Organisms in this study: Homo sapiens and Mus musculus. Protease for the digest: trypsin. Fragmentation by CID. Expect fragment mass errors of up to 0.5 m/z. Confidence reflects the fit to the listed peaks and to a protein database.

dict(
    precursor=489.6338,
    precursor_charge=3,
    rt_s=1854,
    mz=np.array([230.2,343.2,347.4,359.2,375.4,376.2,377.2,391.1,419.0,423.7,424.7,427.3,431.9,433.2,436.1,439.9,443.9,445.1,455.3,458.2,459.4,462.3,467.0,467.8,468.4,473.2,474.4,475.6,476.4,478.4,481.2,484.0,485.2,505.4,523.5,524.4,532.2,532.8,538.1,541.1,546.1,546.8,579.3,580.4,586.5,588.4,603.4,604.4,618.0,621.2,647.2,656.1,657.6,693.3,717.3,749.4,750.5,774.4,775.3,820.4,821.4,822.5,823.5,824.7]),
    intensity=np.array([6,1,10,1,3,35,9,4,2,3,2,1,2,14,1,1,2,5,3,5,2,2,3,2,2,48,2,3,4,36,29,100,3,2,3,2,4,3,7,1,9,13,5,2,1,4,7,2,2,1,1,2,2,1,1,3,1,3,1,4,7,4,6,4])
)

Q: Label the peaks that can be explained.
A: 376.2 is y1 +K(+229.16), 603.4 is y3 +NI, 774.4 is y5 +GN, 579.3 is b3 +(+229.16)-LHV, 347.4 is b4++ +N, 546.8 is b8++, 462.3 is b2-H2O, 481.2 is b7-NH3++ or b7-H2O++, 484.0 is p-H2O+++, 377.2 is y1 iso1, 580.4 is b3 iso1, 604.4 is y3 iso1, 775.3 is y5 iso1

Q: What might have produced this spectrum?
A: (+229.16)-LHVNGNNIK(+229.16)
Match probability: 95%

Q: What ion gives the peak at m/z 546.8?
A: Assignment for m/z 546.8: b8++, i.e. the first 8 residues (LHVNGNNI), charge 2+.

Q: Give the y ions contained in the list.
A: y1, y3 and y5.

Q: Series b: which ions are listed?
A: b3, b4 and b8.

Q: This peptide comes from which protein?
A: SLIT and NTRK-like protein 4 (Slitrk4, Q810B8, Mus musculus), residues 382 to 390.